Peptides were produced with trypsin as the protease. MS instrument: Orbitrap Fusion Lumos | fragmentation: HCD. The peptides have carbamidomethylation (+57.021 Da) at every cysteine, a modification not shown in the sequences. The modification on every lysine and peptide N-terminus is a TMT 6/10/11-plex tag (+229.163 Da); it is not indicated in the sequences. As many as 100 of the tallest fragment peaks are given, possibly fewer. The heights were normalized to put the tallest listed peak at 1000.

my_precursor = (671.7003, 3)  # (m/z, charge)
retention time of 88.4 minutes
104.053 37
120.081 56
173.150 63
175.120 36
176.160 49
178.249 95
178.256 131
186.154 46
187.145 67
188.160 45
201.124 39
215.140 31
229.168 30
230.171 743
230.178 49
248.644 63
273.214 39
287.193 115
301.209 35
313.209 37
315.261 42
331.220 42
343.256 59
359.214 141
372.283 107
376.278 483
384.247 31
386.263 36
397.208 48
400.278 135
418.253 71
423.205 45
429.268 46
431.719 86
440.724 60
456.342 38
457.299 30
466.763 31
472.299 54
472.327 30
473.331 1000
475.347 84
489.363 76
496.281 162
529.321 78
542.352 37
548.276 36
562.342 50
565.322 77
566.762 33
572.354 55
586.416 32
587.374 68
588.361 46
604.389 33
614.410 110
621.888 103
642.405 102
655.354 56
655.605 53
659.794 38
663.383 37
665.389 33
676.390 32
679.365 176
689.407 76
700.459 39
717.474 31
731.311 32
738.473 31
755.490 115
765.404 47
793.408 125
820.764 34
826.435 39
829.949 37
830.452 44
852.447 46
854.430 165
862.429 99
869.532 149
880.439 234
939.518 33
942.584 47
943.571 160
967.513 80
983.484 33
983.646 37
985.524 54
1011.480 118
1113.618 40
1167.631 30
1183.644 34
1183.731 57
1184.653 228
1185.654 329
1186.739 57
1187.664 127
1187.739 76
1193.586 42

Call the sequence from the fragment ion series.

Precursor m/z = 671.7003, charge = 3+, neutral mass = 2012.079 Da.

Reading from the C-terminal end, the y series starts at water plus a proton (19.018):
y1 376.278: +357.260 = K(+229.16)
y2 473.331: +97.053 = P
y3 588.361: +115.030 = D
y4 689.407: +101.046 = T
MH+ minus the last y ion: 1323.68 = a gap of unknown composition

Starting from a proton (1.007), the b series reads from the N-terminus:
b2 418.253: +417.246 = possibly S + T, after taking off the terminal +229.16
b3 565.322: +147.069 = F
b4 679.365: +114.043 = N
b5 793.408: +114.043 = N
b6 880.439: +87.031 = S
b7 1011.480: +131.041 = M

Across the two ladders, b 1011.480 to the complement of y 689.407: 313.21 = a gap of unknown composition

Partial sequence: (417.246 Da)FNNSM(313.21 Da)TDPK.

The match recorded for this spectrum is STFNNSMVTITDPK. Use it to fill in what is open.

417.246 = [TMT6plex]-ST (calculated 417.243)
313.21 = VTI (calculated 313.200)
Whole peptide: calculated 2012.065 Da, measured 2012.079.

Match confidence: almost certain
Annotation: y1 376.278, y2 473.331, y3 588.361, y4 689.407, b2 418.253, b3 565.322, b4 679.365, b5 793.408, b6 880.439, b7 1011.480, b6-18 862.429, b9-18 1193.586, a6 852.447, a7 983.484, imm. M 104.053, imm. F 120.081, intact tag 230.171